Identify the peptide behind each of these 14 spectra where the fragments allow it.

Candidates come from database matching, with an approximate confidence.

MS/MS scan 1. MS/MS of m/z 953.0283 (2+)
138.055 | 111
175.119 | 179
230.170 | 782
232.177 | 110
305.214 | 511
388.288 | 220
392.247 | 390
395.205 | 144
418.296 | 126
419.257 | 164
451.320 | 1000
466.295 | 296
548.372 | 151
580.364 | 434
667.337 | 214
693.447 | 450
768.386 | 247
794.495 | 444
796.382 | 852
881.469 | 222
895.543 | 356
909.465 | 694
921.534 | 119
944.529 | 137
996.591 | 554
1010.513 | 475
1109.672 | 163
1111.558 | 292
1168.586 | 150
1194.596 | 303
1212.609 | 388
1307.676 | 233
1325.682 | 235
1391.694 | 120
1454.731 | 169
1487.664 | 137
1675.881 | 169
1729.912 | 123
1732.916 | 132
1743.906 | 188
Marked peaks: 451.320 y1 +K[+304.2071] | 580.364 y2 +E | 693.447 y3 +L | 794.495 y4 +T | 895.543 y5 +T | 996.591 y6 +T | 1109.672 y7 +I | 392.247 b1 +[+304.2071]-S | 667.337 b3 +GW[+31.9898] | 796.382 b4 +E | 909.465 b5 +I | 1010.513 b6 +T | 1111.558 b7 +T | 1212.609 b8 +T | 1325.682 b9 +L | 1454.731 b10 +E | 1194.596 b8-H2O | 1307.676 b9-H2O | 768.386 a4 | 881.469 a5 | 305.214 cleaved tag
Peptide call: [+304.2071]-SGW[+31.9898]EITTTLEK[+304.2071], high, 90%

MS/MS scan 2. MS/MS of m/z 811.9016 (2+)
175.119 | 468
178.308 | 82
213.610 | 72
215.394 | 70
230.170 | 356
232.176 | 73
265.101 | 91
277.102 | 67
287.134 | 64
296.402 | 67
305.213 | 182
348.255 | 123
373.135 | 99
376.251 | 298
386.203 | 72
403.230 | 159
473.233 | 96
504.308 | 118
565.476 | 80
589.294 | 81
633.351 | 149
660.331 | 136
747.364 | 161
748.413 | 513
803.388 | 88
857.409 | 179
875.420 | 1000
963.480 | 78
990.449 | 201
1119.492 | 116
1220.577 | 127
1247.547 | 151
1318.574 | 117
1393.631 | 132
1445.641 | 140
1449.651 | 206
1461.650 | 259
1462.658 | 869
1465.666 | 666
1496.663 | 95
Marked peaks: 175.119 y1 +R | 403.230 y3 +VE | 589.294 y5 +GE | 660.331 y6 +A | 747.364 y7 +S | 875.420 y8 +Q | 990.449 y9 +D | 1119.492 y10 +E | 1247.547 y11 +Q | 376.251 b1 +[+304.2071]-A | 504.308 b2 +Q | 633.351 b3 +E | 1220.577 b9 | 287.134 y2-NH3 | 386.203 y3-NH3 | 857.409 y8-H2O | 348.255 a1 | 803.388 precursor-NH3++ | 373.135 QED internal | 305.213 cleaved tag
Peptide call: [+304.2071]-AQEDQSAGEVER, very high, 99%

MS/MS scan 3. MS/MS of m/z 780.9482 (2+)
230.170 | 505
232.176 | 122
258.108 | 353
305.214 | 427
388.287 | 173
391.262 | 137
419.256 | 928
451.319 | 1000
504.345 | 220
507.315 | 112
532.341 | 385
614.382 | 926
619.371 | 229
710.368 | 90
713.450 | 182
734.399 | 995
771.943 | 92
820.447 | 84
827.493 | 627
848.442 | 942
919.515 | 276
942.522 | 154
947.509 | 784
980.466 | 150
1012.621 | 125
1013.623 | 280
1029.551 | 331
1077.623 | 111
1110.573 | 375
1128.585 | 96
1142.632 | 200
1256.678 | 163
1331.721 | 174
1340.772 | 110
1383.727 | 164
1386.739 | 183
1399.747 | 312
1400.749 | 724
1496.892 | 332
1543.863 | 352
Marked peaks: 451.319 y1 +K[+304.2071] | 614.382 y2 +Y | 713.450 y3 +V | 827.493 y4 +N | 942.522 y5 +D | 1029.551 y6 +S | 1142.632 y7 +L | 419.256 b1 +[+304.2071]-N | 532.341 b2 +L | 619.371 b3 +S | 734.399 b4 +D | 848.442 b5 +N | 947.509 b6 +V | 1110.573 b7 +Y | 391.262 a1 | 504.345 a2 | 820.447 a5 | 919.515 a6 | 771.943 precursor-H2O++ | 305.214 cleaved tag
Peptide call: [+304.2071]-NLSDNVYK[+304.2071], very high, 99%

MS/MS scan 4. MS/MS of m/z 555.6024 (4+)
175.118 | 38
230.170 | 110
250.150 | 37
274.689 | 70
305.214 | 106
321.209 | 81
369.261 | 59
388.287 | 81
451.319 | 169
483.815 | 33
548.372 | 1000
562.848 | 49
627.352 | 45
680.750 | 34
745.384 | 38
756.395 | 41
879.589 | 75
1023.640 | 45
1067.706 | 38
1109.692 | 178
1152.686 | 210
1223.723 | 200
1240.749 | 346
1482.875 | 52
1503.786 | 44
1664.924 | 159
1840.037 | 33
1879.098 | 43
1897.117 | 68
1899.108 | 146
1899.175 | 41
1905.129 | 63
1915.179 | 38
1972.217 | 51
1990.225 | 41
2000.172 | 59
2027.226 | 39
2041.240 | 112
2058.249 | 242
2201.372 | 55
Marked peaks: none
Peptide call: no reliable match

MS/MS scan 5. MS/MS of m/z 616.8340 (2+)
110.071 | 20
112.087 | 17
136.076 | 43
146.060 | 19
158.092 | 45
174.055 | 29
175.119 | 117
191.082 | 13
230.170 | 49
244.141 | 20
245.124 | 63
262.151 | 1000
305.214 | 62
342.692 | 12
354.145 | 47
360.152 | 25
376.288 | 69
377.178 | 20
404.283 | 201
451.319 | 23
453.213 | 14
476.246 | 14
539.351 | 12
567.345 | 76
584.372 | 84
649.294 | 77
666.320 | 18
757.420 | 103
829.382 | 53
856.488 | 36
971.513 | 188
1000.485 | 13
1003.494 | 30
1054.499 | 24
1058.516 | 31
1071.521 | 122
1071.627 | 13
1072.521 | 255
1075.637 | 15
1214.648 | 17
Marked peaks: 175.119 y1 +R | 262.151 y2 +S | 377.178 y3 +D | 476.246 y4 +V | 666.320 y5 +W[+3.9949] | 829.382 y6 +Y | 404.283 b1 +[+304.2071]-V | 567.345 b2 +Y | 757.420 b3 +W[+3.9949] | 856.488 b4 +V | 971.513 b5 +D | 158.092 y1-NH3 | 244.141 y2-H2O | 245.124 y2-NH3 | 360.152 y3-NH3 | 649.294 y5-NH3 | 376.288 a1 | 539.351 a2 | 354.145 YW[+3.9949] internal | 453.213 YW[+3.9949]V internal | 112.087 immonium R-NH3 | 136.076 immonium Y | 305.214 cleaved tag
Peptide call: [+304.2071]-VYW[+3.9949]VDSR, high, 90%

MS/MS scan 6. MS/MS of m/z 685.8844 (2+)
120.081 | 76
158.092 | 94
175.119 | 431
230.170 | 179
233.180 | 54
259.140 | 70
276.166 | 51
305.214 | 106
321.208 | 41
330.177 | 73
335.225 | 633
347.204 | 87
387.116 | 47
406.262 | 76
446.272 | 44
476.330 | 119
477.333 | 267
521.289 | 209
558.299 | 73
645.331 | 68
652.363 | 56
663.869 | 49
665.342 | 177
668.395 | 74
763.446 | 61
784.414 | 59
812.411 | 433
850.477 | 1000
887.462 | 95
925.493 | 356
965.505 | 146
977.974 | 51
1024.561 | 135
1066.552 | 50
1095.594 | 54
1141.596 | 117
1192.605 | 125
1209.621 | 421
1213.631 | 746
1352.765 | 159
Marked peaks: 175.119 y1 +R | 276.166 y2 +T | 347.204 y3 +A | 446.272 y4 +V | 763.446 y7 +GFL | 850.477 y8 +S | 965.505 y9 +D | 406.262 b1 +[+304.2071]-T | 521.289 b2 +D | 665.342 b4 +SG | 812.411 b5 +F | 925.493 b6 +L | 1024.561 b7 +V | 1095.594 b8 +A | 158.092 y1-NH3 | 259.140 y2-NH3 | 330.177 y3-NH3 | 784.414 a5 | 120.081 immonium F | 305.214 cleaved tag
Peptide call: [+304.2071]-TDSGFLVATR, very high, 99%

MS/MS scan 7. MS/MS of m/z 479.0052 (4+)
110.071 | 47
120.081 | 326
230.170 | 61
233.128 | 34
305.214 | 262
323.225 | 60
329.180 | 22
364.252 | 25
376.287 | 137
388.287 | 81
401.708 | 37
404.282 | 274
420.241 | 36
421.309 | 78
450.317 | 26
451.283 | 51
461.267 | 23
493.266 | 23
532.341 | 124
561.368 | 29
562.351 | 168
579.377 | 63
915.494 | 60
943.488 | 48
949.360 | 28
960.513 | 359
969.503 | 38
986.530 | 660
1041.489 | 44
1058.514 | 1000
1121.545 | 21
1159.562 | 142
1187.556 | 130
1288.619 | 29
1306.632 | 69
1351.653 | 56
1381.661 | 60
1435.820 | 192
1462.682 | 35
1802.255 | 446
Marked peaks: 579.377 y2 +QK[+304.2071] | 1121.545 y6 | 1381.661 y8 +PY | 404.282 b1 +[+304.2071]-V | 532.341 b2 +Q | 1058.514 b6 | 1187.556 b7 +E | 1462.682 b9 +FQ | 561.368 y2-H2O | 562.351 y2-NH3 | 1041.489 b6-NH3 | 376.287 a1 | 1159.562 a7 | 120.081 immonium F | 305.214 cleaved tag
Peptide call: [+304.2071]-VQPYLDEFQK[+304.2071] with a calcium ion in place of two protons (+37.947 Da); the site is not settled, high, 90%

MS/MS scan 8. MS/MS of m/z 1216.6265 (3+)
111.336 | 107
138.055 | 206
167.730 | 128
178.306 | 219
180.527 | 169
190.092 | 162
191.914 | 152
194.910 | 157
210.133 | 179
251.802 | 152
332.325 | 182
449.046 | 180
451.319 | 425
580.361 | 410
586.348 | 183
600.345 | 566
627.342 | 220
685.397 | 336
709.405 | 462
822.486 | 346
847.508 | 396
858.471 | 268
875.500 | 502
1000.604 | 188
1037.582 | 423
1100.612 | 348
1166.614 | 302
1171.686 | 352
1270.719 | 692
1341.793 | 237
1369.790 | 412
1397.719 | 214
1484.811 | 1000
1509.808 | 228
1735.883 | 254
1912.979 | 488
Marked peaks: 451.319 y1 +K[+304.2071] | 580.361 y2 +E | 709.405 y3 +E | 822.486 y4 +L | 1037.582 y6 +SQ | 1166.614 y7 +E | 1509.808 y10 +LET | 1735.883 y12 +PE | 875.500 b5 | 1100.612 b7 +PQ | 600.345 b8++ +V | 1270.719 b9 +A | 1369.790 b10 +V | 685.397 b10++ | 1484.811 b11 +N[+0.9840] | 1912.979 b15 | 858.471 b5-NH3 | 627.342 b9-NH3++ | 847.508 a5 | 1341.793 a10
Peptide call: [+304.2071]-RQQSAPQVAVN[+0.9840]GQQDPELETESQLEEK[+304.2071], high, 85%; alternatively another sequence or form, very low, 15%

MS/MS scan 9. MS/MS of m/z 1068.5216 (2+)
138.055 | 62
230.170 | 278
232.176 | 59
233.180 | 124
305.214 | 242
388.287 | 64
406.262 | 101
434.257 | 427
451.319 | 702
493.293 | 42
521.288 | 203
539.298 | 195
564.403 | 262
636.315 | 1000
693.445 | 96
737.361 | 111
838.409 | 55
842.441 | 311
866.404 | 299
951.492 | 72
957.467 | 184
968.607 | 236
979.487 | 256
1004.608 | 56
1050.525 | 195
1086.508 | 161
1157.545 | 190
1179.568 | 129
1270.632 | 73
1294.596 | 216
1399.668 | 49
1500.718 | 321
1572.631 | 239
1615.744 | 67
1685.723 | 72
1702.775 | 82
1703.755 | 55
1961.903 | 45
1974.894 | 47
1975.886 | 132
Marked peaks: 451.319 y1 +K[+304.2071] | 564.403 y2 +I | 693.445 y3 +E | 842.441 y4 +C[+45.9877] | 957.467 y5 +D | 1086.508 y6 +E | 1157.545 y7 +A | 1270.632 y8 +L | 1399.668 y9 +E | 1500.718 y10 +T | 1615.744 y11 +N[+0.9840] | 1702.775 y12 +S | 434.257 b1 +[+304.2071]-E | 521.288 b2 +S | 636.315 b3 +N[+0.9840] | 737.361 b4 +T | 866.404 b5 +E | 979.487 b6 +L | 1050.525 b7 +A | 1179.568 b8 +E | 1294.596 b9 +D | 1572.631 b11 +C[+45.9877]E | 1685.723 b12 +I | 406.262 a1 | 493.293 a2 | 838.409 a5 | 951.492 a6 | 305.214 cleaved tag
Peptide call: [+304.2071]-ESN[+0.9840]TELAEDC[+45.9877]EIK[+304.2071], high, 90%

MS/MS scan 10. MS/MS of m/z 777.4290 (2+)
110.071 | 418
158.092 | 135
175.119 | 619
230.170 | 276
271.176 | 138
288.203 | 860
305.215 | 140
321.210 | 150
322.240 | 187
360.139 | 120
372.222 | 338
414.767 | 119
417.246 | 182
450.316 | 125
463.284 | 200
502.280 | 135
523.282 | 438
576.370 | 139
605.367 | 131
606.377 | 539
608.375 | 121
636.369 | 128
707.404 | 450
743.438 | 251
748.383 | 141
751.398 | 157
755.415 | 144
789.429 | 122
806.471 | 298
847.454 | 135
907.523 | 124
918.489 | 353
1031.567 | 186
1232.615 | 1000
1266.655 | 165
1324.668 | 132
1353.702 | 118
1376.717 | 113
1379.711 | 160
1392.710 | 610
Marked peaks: 175.119 y1 +R | 288.203 y2 +I | 417.246 y3 +E | 748.383 y6 +TTE | 847.454 y7 +V | 918.489 y8 +A | 1031.567 y9 +I | 523.282 b1 +[+304.2071]-W[+31.9898] | 636.369 b2 +I | 707.404 b3 +A | 806.471 b4 +V | 907.523 b5 +T | 1266.655 b8 +TEE | 158.092 y1-NH3 | 271.176 y2-NH3 | 608.375 a2 | 360.139 TEE internal | 305.215 cleaved tag
Peptide call: [+304.2071]-W[+31.9898]IAVTTEEIR, high, 90%

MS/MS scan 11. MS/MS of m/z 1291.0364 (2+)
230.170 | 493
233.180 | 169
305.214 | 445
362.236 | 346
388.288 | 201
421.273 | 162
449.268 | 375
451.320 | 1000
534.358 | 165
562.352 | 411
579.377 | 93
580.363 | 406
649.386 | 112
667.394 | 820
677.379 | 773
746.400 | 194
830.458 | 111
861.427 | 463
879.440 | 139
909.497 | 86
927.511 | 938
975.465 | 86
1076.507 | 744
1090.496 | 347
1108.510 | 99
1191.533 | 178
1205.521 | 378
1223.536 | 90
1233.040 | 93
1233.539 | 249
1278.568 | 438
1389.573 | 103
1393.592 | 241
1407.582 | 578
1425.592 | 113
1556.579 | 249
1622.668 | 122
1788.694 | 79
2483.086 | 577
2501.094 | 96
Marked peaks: 451.320 y1 +K[+304.2071] | 580.363 y2 +E | 667.394 y3 +S | 830.458 y4 +Y | 927.511 y5 +P | 1076.507 y6 +C[+45.9877] | 1191.533 y7 +D | 1278.568 y8 +S | 1393.592 y9 +D | 1622.668 y11 +ND | 362.236 b1 +[+304.2071]-G | 449.268 b2 +S | 562.352 b3 +L | 677.379 b4 +D | 649.386 y3-H2O | 909.497 y5-H2O | 746.400 b5-H3PO4 | 861.427 b6-H3PO4 | 975.465 b7-H3PO4 | 1090.496 b8-H3PO4 | 1205.521 b9-H3PO4 | 1407.582 b11-H3PO4 | 1556.579 b12-H3PO4 | 421.273 a2 | 534.358 a3 | 305.214 cleaved tag
Peptide call: [+304.2071]-GSLDS[+79.9663]DNDDSDC[+45.9877]PYSEK[+304.2071], high, 85%; alternatively another sequence or form, very low, 15%

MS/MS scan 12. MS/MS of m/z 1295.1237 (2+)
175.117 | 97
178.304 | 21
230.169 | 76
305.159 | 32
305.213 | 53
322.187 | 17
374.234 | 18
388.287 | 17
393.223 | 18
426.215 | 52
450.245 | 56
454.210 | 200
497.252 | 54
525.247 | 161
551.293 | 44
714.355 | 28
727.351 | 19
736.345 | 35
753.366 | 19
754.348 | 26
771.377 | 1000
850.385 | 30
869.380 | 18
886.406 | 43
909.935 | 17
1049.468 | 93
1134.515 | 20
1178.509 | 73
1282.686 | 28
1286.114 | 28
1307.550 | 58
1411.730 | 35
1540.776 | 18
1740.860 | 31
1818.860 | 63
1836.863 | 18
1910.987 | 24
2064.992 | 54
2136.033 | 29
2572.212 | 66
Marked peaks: 175.117 y1 +R | 322.187 y2 +F | 393.223 y3 +A | 450.245 y4 +G | 551.293 y5 +T | 714.355 y6 +Y | 771.377 y7 +G | 886.406 y8 +N[+0.9840] | 1049.468 y9 +Y | 1178.509 y10 +E | 1307.550 y11 +E | 2064.992 y15 | 2136.033 y16 +A | 454.210 b1 +[+304.2071]-C[+45.9877] | 525.247 b2 +A | 736.345 b4 +PN | 850.385 b5 +N | 1282.686 b6 +K[+304.2071] | 1411.730 b7 +E | 1540.776 b8 +E | 1818.860 b10 +YN[+0.9840] | 909.935 b10++ | 305.159 y2-NH3 | 753.366 y7-H2O | 754.348 y7-NH3 | 869.380 y8-NH3 | 1836.863 y13-NH3 | 426.215 a1 | 497.252 a2 | 1286.114 precursor-H2O++ | 305.213 cleaved tag
Peptide call: [+304.2071]-C[+45.9877]APNNK[+304.2071]EEYN[+0.9840]GYTGAFR, high, 90%

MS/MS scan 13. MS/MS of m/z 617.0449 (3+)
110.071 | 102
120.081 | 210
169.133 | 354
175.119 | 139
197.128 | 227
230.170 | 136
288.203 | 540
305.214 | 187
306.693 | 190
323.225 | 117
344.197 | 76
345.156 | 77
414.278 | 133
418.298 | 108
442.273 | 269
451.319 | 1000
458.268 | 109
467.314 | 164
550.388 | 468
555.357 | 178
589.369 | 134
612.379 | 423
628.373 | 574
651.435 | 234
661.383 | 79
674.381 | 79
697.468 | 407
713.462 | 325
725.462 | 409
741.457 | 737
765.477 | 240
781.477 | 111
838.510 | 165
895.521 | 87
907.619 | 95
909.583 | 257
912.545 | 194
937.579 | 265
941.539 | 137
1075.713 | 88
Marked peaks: none
Peptide call: not identified

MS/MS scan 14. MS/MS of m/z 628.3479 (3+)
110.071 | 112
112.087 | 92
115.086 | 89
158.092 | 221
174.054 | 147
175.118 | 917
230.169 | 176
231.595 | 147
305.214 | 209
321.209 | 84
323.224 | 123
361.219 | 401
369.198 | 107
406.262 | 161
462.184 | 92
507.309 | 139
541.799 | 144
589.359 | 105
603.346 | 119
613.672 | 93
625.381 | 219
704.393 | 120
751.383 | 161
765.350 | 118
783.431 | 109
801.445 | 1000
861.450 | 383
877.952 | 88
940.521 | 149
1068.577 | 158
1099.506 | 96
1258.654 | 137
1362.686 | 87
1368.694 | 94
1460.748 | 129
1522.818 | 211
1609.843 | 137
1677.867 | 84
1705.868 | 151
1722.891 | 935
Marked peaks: 175.118 y1 +R | 361.219 y3 +SV | 603.346 y5 +LE | 704.393 y6 +T | 801.445 y7 +P | 406.262 b1 +[+304.2071]-T | 507.309 b2 +T | 541.799 b6++ | 1522.818 b10 | 1609.843 b11 +S | 158.092 y1-NH3 | 783.431 y7-H2O | 940.521 y8-NH3 | 1068.577 y9-NH3 | 1258.654 y10-NH3 | 1460.748 y12-NH3 | 112.087 immonium R-NH3 | 305.214 cleaved tag
Peptide call: [+304.2071]-TTTW[+3.9949]QRPTLESVR, high, 90%

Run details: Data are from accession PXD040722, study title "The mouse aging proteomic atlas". Sample from Mus musculus. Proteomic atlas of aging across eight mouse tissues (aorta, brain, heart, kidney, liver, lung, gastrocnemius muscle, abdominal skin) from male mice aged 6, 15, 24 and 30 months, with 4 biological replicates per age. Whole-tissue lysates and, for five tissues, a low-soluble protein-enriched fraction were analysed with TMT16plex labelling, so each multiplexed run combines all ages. Enzymatic digestion was performed using trypsin. Instrument | Orbitrap Fusion Lumos.